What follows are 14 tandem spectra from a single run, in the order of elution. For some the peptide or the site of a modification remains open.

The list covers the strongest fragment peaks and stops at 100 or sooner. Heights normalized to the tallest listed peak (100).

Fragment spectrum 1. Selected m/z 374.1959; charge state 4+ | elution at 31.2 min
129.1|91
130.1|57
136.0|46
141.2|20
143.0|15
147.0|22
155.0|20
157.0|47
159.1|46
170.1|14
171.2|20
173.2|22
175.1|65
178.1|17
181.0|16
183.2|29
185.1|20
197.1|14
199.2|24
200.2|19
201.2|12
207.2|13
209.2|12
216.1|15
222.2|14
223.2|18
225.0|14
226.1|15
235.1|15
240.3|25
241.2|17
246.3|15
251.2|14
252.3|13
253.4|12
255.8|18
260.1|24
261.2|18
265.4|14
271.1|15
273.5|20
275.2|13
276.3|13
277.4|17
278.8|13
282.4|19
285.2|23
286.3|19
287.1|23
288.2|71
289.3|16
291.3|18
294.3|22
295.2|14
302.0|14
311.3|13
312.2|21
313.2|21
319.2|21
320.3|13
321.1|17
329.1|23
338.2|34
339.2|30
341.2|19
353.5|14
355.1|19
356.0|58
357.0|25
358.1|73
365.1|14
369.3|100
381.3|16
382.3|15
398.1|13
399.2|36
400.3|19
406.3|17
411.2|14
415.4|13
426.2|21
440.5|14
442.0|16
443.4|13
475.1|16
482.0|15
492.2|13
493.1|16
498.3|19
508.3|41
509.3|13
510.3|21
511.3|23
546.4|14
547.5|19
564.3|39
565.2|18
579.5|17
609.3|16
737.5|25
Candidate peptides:
* (+43.01)-ASHTAPQVLFSHR: 85%
Peaks accounted for: 175.1 = y1 | 312.2 = y2 | 399.2 = y3 | 546.4 = y4 | 511.3 = b5 | 475.1 = b9^2 | 157.0 = y1-18 or y2^2

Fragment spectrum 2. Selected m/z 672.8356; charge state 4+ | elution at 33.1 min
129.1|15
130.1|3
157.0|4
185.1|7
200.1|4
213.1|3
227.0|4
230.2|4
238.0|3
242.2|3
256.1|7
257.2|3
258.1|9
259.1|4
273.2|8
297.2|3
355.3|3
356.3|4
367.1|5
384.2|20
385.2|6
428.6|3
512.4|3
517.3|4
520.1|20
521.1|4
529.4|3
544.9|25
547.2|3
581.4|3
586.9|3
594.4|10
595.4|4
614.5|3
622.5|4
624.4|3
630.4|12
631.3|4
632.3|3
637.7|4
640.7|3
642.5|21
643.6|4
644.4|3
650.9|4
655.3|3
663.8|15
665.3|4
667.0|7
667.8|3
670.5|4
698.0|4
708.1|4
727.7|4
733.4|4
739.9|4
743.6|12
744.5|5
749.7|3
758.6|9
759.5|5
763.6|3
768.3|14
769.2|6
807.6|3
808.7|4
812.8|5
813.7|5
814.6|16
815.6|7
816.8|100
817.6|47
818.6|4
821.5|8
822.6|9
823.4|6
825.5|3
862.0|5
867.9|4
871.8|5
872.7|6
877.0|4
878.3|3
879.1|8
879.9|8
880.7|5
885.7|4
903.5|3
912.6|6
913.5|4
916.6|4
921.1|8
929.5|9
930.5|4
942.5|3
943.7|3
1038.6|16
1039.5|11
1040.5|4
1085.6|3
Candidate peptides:
* KPYQLIAQDNEPEKPVAD(+57.02)SETKM: 25%
* KPYQLIAQDNEPEKPVADSETKM(+57.02): 10%
* KPYQLIAQDNEPEKPVADSE(+57.02)TKM: 10%
* KPYQLIAQDNEPE(+57.02)KPVADSETKM: 10%
Peaks accounted for (first sequence): 384.2 = y6^2 | 816.8 = y14^2 | 544.9 = y14^3 | 517.3 = b4 | 630.4 = b5 | 743.6 = b6 | 814.6 = b7 | 942.5 = b8 | 821.5 = y7-17 | 1038.6 = b18-18^2 | 631.3 = b5 isotope | 744.5 = b6 isotope | 815.6 = b7 isotope

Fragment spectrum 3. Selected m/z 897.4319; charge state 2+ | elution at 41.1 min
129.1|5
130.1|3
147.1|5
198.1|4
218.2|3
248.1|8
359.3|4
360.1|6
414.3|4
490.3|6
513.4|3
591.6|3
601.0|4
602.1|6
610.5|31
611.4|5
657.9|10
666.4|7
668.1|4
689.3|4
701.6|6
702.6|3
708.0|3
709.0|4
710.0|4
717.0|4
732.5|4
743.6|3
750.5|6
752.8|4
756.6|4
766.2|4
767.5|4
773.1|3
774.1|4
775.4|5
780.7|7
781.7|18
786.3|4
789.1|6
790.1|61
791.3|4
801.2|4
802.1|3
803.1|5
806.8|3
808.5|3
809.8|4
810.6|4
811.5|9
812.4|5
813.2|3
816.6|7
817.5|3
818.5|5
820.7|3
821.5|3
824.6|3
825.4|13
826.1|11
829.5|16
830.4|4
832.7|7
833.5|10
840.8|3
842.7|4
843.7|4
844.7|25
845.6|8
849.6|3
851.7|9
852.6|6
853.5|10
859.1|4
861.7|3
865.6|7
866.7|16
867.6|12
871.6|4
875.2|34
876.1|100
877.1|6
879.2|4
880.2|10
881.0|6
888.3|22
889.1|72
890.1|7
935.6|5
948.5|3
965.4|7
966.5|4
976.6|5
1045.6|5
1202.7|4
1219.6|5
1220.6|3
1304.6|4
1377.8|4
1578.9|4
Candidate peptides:
* (+43.01)-TAPFDSRFPNQNQTK: 90%
Peaks accounted for: 147.1 = y1 | 248.1 = y2 | 490.3 = y4 | 829.5 = y7 | 976.6 = y8 | 1219.6 = y10 | 610.5 = y10^2 | 1578.9 = y13 | 790.1 = y13^2 | 825.4 = y14^2 | 818.5 = b7 | 965.4 = b8 | 1304.6 = b11 | 129.1 = y1-18 | 811.5 = y7-18 | 198.1 = b2-18 | 948.5 = b8-17 | 1045.6 = b9-17 | 888.3 = prec-18^2 | 830.4 = y7 isotope | 966.5 = b8 isotope | 1220.6 = y10 isotope

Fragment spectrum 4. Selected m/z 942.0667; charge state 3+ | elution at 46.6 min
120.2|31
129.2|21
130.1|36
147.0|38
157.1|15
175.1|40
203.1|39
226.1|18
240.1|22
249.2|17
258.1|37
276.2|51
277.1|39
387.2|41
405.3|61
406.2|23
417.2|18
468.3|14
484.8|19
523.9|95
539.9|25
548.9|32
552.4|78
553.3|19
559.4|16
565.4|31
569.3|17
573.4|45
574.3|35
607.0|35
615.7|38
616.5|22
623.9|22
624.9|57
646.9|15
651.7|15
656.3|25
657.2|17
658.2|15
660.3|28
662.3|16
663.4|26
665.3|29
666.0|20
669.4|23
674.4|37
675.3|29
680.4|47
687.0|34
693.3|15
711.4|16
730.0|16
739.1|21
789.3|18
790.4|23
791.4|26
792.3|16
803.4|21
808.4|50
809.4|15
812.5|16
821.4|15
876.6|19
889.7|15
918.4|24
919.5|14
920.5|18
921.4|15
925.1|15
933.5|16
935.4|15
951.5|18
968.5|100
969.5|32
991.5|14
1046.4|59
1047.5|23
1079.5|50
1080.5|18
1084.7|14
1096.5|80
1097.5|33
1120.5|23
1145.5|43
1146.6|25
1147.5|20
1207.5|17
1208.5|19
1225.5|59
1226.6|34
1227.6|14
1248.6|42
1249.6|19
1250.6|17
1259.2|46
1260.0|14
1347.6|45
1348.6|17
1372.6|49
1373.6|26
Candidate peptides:
* TTPQYMEGM(+57.02)EQVFEQC(+57.02)QQFEEK: 30%
* TTPQYM(+57.02)EGMEQVFEQC(+57.02)QQFEEK: 25%
Peaks accounted for (first sequence): 147.0 = y1 | 276.2 = y2 | 405.3 = y3 | 552.4 = y4 | 680.4 = y5 | 808.4 = y6 | 968.5 = y7 | 484.8 = y7^2 | 1372.6 = y10 | 687.0 = y10^2 | 203.1 = b2 | 129.2 = y1-18 | 662.3 = y5-18 | 790.4 = y6-18 | 951.5 = y7-17 | 175.1 = a2 | 548.9 = y8^2 or b9^2 | 1079.5 = b9-17 or y8-17 | 1096.5 = y8 or b9 | 1207.5 = b10-18 or y9-18 | 1208.5 = b10-17 or y9-17 | 1225.5 = y9 or b10 | 120.2 = immonium F | 406.2 = y3 isotope | 553.3 = y4 isotope | 809.4 = y6 isotope | 969.5 = y7 isotope | 1373.6 = y10 isotope

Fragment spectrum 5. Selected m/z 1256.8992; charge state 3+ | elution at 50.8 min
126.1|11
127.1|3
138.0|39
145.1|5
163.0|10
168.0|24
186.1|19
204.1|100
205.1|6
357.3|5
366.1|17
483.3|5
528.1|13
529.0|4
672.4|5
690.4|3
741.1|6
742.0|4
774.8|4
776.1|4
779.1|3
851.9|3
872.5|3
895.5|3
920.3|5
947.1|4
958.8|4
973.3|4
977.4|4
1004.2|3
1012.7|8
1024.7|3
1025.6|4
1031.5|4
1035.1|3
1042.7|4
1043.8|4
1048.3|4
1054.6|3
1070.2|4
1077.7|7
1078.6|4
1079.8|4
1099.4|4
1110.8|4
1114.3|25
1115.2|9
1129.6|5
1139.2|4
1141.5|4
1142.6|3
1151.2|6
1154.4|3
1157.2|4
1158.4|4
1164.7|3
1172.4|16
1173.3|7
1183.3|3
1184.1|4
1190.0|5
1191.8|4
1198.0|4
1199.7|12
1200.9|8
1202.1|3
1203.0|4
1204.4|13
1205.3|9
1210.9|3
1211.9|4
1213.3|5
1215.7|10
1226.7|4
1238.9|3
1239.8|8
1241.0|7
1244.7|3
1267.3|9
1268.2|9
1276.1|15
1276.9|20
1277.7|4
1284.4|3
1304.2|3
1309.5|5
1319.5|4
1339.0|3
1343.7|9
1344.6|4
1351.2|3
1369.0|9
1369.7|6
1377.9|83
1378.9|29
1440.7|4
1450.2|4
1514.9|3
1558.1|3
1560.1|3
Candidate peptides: unknown

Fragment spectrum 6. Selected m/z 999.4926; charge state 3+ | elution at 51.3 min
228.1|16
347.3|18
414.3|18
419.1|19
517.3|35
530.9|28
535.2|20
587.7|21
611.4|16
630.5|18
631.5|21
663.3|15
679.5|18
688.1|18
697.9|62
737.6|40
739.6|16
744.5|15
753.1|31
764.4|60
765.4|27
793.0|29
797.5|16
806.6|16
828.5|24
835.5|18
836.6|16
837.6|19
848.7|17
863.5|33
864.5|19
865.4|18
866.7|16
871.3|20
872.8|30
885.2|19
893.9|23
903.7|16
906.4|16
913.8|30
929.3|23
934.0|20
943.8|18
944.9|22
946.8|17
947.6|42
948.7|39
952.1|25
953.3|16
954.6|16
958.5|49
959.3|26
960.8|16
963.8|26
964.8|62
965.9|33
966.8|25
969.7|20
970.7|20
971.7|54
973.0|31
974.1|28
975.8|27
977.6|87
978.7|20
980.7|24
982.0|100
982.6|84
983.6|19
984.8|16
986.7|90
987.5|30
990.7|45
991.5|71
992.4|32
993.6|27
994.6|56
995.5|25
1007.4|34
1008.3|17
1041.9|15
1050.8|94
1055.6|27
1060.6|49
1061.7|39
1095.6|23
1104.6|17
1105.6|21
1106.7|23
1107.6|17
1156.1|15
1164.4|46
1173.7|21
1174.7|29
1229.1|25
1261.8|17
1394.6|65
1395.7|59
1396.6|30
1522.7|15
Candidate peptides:
* YRIEQGSLILSNVQPSDTMVTQC(+57.02)EAR picked at isotope +1: 85%
Peaks accounted for: 535.2 = y4 | 663.3 = y5 | 764.4 = y6 | 863.5 = y7 | 994.6 = y8 | 1095.6 = y9 | 1394.6 = y12 | 697.9 = y12^2 | 1522.7 = y13 | 947.6 = b8 | 1060.6 = b9 | 530.9 = b9^2 | 1173.7 = b10 | 688.1 = b12^2 | 737.6 = b13^2 | 893.9 = b16^2 | 765.4 = y6 isotope | 864.5 = y7 isotope | 995.5 = y8 isotope | 1061.7 = b9 isotope | 1395.7 = y12 isotope

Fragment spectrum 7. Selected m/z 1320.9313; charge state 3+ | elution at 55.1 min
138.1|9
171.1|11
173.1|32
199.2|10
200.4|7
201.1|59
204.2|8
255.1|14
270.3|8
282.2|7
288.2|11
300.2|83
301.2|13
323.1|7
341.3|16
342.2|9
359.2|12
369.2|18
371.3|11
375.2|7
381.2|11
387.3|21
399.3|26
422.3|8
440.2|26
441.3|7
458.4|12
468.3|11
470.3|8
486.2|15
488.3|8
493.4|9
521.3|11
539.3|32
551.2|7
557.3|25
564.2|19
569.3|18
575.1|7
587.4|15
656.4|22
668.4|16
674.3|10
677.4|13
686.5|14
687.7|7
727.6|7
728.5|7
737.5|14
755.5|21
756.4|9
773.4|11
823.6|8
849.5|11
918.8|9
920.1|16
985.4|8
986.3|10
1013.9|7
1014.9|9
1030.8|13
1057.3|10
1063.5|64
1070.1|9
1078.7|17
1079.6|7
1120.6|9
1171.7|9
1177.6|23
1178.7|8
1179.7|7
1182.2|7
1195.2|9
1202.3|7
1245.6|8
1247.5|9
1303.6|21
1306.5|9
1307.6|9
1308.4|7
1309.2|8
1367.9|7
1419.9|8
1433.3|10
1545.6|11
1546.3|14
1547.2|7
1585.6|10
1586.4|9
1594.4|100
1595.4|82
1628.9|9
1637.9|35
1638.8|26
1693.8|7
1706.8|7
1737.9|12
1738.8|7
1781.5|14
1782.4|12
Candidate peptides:
* TVVVSAESPPQMDESSC(+57.02)PSHQTWLEGAEATALAC(+57.02)SAR picked at isotope +1: 65%
* TVVVSAESPPQ(+0.98)MDESSC(+57.02)PSHQTWLEGAEATALAC(+57.02)SAR: 20%
Peaks accounted for (first sequence): 493.4 = y4 | 564.2 = y5 | 677.4 = y6 | 849.5 = y8 | 1120.6 = y11 | 1177.6 = y12 | 1306.5 = y13 | 1706.8 = y16 | 1078.7 = y20^2 | 1202.3 = y22^2 | 1245.6 = y23^2 | 1367.9 = y25^2 | 1433.3 = y26^2 | 1545.6 = y28^2 | 1030.8 = y28^3 | 1594.4 = y29^2 | 1637.9 = y30^2 | 1737.9 = y32^2 | 1781.5 = y33^2 | 201.1 = b2 | 300.2 = b3 | 399.3 = b4 | 486.2 = b5 | 557.3 = b6 | 686.5 = b7 | 773.4 = b8 | 1063.5 = b20^2 | 1628.9 = y30-18^2 | 282.2 = b3-18 | 381.2 = b4-18 | 468.3 = b5-18 | 539.3 = b6-18 | 668.4 = b7-18 | 755.5 = b8-18 | 173.1 = a2 | 371.3 = a4 | 756.4 = b8-18 isotope | 1178.7 = y12 isotope | 1307.6 = y13 isotope

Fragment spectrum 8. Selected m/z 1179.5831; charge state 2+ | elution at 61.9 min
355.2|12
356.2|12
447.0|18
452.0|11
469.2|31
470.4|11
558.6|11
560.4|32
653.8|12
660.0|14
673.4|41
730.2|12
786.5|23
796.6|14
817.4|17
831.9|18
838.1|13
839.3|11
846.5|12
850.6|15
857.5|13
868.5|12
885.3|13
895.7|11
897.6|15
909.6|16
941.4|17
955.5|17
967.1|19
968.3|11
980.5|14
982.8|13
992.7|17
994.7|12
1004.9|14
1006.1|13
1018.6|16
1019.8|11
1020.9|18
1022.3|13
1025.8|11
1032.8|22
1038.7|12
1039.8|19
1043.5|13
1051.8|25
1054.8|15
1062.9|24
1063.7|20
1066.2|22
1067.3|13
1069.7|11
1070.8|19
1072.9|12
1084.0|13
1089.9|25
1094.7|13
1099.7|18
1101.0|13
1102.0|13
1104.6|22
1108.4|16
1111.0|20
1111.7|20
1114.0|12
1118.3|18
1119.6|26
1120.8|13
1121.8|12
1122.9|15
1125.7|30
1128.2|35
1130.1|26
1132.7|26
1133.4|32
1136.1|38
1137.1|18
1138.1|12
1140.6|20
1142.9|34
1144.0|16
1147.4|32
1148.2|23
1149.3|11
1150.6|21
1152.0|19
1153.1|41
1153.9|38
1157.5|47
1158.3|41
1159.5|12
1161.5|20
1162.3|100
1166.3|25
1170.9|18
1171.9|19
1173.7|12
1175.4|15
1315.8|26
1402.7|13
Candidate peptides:
* (+43.01)-ENC(+57.02)LILAVSPANSDLANSDALK: 40%
Peaks accounted for: 1147.4 = y11 | 1315.8 = y13 | 1402.7 = y14 | 447.0 = b3 | 560.4 = b4 | 673.4 = b5 | 786.5 = b6 | 857.5 = b7 | 1043.5 = b9 | 1140.6 = b10 | 1170.9 = prec-18^2

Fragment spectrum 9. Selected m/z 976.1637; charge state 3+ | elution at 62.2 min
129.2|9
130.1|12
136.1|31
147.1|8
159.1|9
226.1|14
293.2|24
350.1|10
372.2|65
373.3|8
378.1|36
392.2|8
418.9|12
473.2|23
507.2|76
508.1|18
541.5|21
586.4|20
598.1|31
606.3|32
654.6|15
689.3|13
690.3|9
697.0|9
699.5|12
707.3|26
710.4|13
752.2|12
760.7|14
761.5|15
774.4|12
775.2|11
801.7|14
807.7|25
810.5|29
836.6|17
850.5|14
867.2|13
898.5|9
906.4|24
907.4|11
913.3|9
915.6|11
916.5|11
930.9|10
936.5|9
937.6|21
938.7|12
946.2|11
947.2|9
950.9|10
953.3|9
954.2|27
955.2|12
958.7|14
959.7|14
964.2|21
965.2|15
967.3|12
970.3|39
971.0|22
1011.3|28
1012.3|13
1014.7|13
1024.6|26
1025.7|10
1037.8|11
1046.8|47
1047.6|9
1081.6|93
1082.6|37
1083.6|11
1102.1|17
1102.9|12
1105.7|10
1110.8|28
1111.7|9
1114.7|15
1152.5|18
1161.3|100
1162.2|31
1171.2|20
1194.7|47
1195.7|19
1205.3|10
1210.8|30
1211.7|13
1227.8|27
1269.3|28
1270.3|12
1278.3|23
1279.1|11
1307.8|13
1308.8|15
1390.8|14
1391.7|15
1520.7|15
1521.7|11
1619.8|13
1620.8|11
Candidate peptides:
* C(+39.99)AYEVTQANGKWEVLIGSTHILTPQK: 70%
Peaks accounted for: 147.1 = y1 | 372.2 = y3 | 473.2 = y4 | 586.4 = y5 | 699.5 = y6 | 836.6 = y7 | 418.9 = y7^2 | 937.6 = y8 | 1024.6 = y9 | 1081.6 = y10 | 541.5 = y10^2 | 1194.7 = y11 | 598.1 = y11^2 | 1307.8 = y12 | 654.6 = y12^2 | 954.2 = y17^2 | 1011.3 = y18^2 | 1046.8 = y19^2 | 1110.8 = y20^2 | 1161.3 = y21^2 | 1210.8 = y22^2 | 378.1 = b3 | 507.2 = b4 | 606.3 = b5 | 707.3 = b6 | 906.4 = b8 | 1520.7 = b13 | 1619.8 = b14 | 810.5 = b14^2 | 867.2 = b15^2 | 1114.7 = b20^2 | 1171.2 = b21^2 | 1227.8 = b22^2 | 1278.3 = b23^2 | 1390.8 = b25^2 | 129.2 = y1-18 | 130.1 = y1-17 | 689.3 = b6-18 | 1105.7 = b20-18^2 | 1269.3 = b23-18^2 | 970.3 = prec-18^3 | 136.1 = immonium Y | 159.1 = immonium W | 373.3 = y3 isotope | 508.1 = b4 isotope | 907.4 = b8 isotope | 938.7 = y8 isotope | 1025.7 = y9 isotope | 1082.6 = y10 isotope | 1195.7 = y11 isotope | 1521.7 = b13 isotope | 1620.8 = b14 isotope

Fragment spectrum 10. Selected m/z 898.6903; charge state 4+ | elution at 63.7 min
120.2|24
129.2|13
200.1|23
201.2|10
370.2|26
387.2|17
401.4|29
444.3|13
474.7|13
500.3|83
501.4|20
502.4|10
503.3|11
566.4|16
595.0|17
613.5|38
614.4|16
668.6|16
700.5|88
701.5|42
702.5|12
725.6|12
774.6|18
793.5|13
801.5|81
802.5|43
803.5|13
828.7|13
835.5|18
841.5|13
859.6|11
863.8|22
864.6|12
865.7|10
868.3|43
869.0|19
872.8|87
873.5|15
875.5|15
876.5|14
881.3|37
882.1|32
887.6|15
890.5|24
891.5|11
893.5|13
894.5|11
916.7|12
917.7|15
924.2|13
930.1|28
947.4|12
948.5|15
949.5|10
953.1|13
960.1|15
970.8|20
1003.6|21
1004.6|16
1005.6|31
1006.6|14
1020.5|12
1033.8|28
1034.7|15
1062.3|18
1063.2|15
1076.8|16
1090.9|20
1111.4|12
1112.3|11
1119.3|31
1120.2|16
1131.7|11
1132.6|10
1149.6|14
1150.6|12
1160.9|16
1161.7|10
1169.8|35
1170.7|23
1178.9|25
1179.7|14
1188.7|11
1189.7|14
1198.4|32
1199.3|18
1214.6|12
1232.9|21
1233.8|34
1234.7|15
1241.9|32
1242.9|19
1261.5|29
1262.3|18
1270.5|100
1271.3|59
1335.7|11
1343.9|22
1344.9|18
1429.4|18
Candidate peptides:
* KLSDQC(+57.02)TGLQGFLVFHSFGGGTGSGFTSLLM(+57.02)ER: 70%
Peaks accounted for: 881.3 = y17^2 | 444.3 = b4 | 890.5 = b8 | 1003.6 = b9 | 1131.7 = b10 | 566.4 = b10^2 | 1188.7 = b11 | 595.0 = b11^2 | 1335.7 = b12 | 774.6 = b14^2 | 916.7 = b16^2 | 960.1 = b17^2 | 1033.8 = b18^2 | 1062.3 = b19^2 | 1119.3 = b21^2 | 1169.8 = b22^2 | 1198.4 = b23^2 | 1241.9 = b24^2 | 1270.5 = b25^2 | 1343.9 = b26^2 | 873.5 = b8-17 | 120.2 = immonium F | 891.5 = b8 isotope | 1004.6 = b9 isotope | 1132.6 = b10 isotope

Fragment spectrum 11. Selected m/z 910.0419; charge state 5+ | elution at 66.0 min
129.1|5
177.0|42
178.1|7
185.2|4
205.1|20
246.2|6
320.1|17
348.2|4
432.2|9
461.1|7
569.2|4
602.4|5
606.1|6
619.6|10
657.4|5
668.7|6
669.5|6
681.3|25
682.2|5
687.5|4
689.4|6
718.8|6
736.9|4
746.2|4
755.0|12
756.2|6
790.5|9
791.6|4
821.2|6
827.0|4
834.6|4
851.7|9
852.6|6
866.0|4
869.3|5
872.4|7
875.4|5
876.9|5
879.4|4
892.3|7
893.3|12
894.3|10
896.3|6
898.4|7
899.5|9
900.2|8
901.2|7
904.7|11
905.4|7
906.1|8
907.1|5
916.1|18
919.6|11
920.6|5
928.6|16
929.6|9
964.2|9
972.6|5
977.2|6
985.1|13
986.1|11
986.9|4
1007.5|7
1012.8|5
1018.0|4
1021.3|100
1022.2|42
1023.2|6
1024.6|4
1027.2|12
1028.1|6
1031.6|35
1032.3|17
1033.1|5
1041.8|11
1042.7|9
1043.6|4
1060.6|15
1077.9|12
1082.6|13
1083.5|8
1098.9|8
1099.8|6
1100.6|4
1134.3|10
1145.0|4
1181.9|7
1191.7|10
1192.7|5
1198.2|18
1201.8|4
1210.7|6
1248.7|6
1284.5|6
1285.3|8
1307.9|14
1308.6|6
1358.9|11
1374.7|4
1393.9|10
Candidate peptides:
* GFDPSSPVLH(+57.02)ELTFQAMSYDLLPIENDVYKYETSGIGEAR: 40%
* GFDPSSPVLHELTFQAM(+57.02)SYDLLPIENDVYKYETSGIGEAR: 15%
* GFDPSSPVLHE(+57.02)LTFQAMSYDLLPIENDVYKYETSGIGEAR: 10%
Peaks accounted for (first sequence): 246.2 = y2 | 432.2 = y4 | 602.4 = y6 | 689.4 = y7 | 790.5 = y8 | 919.6 = y9 | 1082.6 = y10 | 1210.7 = y11 | 851.7 = y15^2 | 1021.3 = y18^2 | 1077.9 = y19^2 | 1134.3 = y20^2 | 1191.7 = y21^2 | 205.1 = b2 | 320.1 = b3 | 1358.9 = b24^2 | 1307.9 = y23-18^2 | 177.0 = a2 | 916.1 = y16^2 or y24-18^3 | 1031.6 = y27-18^3 or y27-17^3 | 791.6 = y8 isotope | 920.6 = y9 isotope | 1083.5 = y10 isotope

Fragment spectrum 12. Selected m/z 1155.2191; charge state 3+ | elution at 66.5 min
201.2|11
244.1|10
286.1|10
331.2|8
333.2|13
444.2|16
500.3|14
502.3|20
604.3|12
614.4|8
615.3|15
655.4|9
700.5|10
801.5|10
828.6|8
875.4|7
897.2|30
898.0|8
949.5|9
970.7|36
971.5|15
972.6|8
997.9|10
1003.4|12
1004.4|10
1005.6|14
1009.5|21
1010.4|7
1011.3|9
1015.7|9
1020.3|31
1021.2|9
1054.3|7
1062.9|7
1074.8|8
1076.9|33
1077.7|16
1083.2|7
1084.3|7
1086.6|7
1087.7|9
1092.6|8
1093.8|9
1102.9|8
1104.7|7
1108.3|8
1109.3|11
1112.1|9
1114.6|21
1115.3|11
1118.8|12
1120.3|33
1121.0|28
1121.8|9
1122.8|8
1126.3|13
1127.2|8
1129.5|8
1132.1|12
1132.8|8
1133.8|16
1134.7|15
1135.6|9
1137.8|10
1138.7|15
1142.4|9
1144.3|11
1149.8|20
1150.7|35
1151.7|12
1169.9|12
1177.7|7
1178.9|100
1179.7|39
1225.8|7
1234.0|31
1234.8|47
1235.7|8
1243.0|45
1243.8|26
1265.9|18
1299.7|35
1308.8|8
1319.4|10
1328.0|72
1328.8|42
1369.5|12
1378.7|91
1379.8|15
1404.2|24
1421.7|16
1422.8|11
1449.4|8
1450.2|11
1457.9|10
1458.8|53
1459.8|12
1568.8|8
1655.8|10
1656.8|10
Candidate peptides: unidentified

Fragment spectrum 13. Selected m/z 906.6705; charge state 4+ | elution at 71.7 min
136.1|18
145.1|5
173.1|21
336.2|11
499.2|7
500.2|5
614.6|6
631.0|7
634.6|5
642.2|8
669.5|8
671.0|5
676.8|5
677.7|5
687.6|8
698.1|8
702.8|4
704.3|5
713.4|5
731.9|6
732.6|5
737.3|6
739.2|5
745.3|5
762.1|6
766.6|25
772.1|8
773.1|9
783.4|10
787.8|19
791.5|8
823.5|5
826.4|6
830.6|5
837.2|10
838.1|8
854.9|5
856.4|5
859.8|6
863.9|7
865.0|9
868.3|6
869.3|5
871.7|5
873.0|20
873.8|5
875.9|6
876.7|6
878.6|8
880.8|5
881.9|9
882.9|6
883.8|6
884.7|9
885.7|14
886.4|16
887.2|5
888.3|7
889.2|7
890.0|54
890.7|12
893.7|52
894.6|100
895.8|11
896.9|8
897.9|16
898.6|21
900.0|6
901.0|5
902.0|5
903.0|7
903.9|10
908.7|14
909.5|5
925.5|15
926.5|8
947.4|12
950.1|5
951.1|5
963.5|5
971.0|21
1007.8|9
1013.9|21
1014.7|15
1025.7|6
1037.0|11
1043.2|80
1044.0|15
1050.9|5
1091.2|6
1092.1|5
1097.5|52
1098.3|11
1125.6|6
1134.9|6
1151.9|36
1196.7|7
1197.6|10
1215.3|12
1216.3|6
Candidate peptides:
* (+43.01)-EYYSEADASHC(+57.02)IQQILEAVLHC(+57.02)HQMGVVHR: 85%
Peaks accounted for: 826.4 = y7 | 963.5 = y8 | 837.2 = y14^2 | 893.7 = y15^2 | 950.1 = y16^2 | 908.7 = y23^3 | 173.1 = b1 | 336.2 = b2 | 499.2 = b3 | 145.1 = a1 | 136.1 = immonium Y

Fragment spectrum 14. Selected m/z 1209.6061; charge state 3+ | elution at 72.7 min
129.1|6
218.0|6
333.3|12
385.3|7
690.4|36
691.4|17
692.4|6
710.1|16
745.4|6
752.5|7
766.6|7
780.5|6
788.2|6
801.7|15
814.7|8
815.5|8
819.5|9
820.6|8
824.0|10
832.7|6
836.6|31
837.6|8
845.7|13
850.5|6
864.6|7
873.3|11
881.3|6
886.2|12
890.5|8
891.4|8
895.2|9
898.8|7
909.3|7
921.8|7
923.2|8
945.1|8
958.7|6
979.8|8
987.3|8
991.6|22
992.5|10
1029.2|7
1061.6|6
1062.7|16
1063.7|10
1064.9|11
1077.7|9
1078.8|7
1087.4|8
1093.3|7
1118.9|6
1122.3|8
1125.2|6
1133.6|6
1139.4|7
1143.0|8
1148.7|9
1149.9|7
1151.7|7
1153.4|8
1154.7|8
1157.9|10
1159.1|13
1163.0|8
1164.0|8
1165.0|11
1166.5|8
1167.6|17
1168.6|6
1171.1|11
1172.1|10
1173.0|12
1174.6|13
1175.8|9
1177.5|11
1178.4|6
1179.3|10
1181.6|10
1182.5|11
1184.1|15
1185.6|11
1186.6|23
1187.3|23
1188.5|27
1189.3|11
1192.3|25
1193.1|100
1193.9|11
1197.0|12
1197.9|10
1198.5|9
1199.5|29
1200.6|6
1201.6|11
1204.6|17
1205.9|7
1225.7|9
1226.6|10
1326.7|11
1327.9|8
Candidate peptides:
* (+43.01)-VKVENHYDFQDIASVVALTQTYATAEPFIDAK: 40%
Peaks accounted for: 333.3 = y3 | 690.4 = y6 | 819.5 = y7 | 890.5 = y8 | 991.6 = y9 | 1062.7 = y10 | 1225.7 = y11 | 1326.7 = y12 | 1163.0 = y22^2 | 1226.6 = y23^2 | 710.1 = b11^2 | 766.6 = b12^2 | 845.7 = b14^2 | 895.2 = b15^2 | 1087.4 = b19^2 | 1201.6 = b21^2 | 129.1 = y1-18 | 836.6 = b14-18^2 | 691.4 = y6 isotope | 992.5 = y9 isotope | 1063.7 = y10 isotope | 1327.9 = y12 isotope

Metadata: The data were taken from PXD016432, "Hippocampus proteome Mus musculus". Organism of origin: Mus musculus. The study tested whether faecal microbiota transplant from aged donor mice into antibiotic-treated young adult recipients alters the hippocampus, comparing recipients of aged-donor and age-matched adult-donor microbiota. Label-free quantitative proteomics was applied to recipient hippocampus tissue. Proteins were cut into peptides with trypsin. Setup: Orbitrap Fusion ETD, HCD. Fragment masses are of low resolution, good to about 0.5 m/z.